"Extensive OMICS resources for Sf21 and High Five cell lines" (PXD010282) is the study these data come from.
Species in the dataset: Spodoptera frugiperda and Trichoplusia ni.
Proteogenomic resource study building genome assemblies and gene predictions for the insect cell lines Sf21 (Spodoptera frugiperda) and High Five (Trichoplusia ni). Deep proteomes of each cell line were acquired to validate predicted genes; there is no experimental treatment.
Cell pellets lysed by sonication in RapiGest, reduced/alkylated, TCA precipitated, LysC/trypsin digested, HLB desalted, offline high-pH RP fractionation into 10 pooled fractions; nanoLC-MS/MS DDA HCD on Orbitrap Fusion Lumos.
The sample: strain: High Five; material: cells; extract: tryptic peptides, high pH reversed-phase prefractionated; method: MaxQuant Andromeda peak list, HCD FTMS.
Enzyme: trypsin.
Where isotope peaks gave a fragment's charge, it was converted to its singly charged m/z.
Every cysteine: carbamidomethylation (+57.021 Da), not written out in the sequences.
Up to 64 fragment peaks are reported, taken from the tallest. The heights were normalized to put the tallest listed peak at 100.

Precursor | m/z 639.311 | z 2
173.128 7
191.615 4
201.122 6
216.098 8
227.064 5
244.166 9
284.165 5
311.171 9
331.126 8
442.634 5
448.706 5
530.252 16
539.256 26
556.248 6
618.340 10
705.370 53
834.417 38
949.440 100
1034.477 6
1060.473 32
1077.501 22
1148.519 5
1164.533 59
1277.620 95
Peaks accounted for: 244.166 = y2 +PK; 618.340 = y5 +SMR; 705.370 = y6 +S; 834.417 = y7 +E; 949.440 = y8 +D; 1077.501 = y9 +Q; 539.256 = y9 2+; 1164.533 = y10 +S; 201.122 = b2 +LS; 1060.473 = y9-NH3; 530.252 = y9-H2O 2+; 311.171 = b3-H2O; 173.128 = a2; 1277.620 = precursor; 216.098 = SQ internal; 331.126 = SQD internal
Top candidate: LSQDESSMRPK (99%)
Modifications: none
Calculated mass: 1276.6082 Da
Bonds covered: 7 of 10
From protein: Protein purity of essence (LOC113494523, A0A7E5VK81)
Location: 916-926
Species: Trichoplusia ni
Measured neutral mass: 1276.607 Da
Stretches of unproven order: S7-R9, P10-K11